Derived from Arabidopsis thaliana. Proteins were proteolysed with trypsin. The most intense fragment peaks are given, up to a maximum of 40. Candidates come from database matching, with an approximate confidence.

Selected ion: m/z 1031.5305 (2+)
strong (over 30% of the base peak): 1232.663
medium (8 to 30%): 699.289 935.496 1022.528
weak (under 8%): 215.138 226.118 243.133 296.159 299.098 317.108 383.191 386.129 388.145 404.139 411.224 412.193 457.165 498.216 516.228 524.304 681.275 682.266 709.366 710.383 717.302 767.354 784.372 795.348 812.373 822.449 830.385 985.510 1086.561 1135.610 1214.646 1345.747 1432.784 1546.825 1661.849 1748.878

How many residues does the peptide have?
18 residues in total.

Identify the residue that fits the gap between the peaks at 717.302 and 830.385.
Spacing 113.083 -> leucine or isoleucine (L/I), residue mass 113.084.

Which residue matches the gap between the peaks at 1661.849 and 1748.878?
The spacing of 87.029 matches serine (S), whose residue mass is 87.032.

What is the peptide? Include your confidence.
1. ELASDNSIPLSPQWLYTK (confident, 99%)

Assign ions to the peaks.
411.22 y3; 524.30 y4; 710.38 y5; 935.50 y7; 1022.53 y8; 1135.61 y9; 1232.66 y10; 1345.75 y11; 1432.78 y12; 1546.83 y13; 1661.85 y14; 1748.88 y15; 243.13 b2; 516.23 b5; 717.30 b7; 830.39 b8; 1214.65 y10-18; 296.16 b3-18; 383.19 b4-18; 498.22 b5-18; 699.29 b7-18; 812.37 b8-18; 215.14 a2; 226.12 internal PQ; 299.10 internal SDN-18; 317.11 internal SDN; 388.15 internal ASDN; 404.14 internal SDNS; 709.37 internal PLSPQW

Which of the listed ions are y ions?
y3, y4, y5, y7, y8, y9, y10, y11, y12, y13, y14 and y15.

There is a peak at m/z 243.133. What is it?
At m/z 243.133 the ion is b2, which denotes the first 2 residues (EL), charge 1+.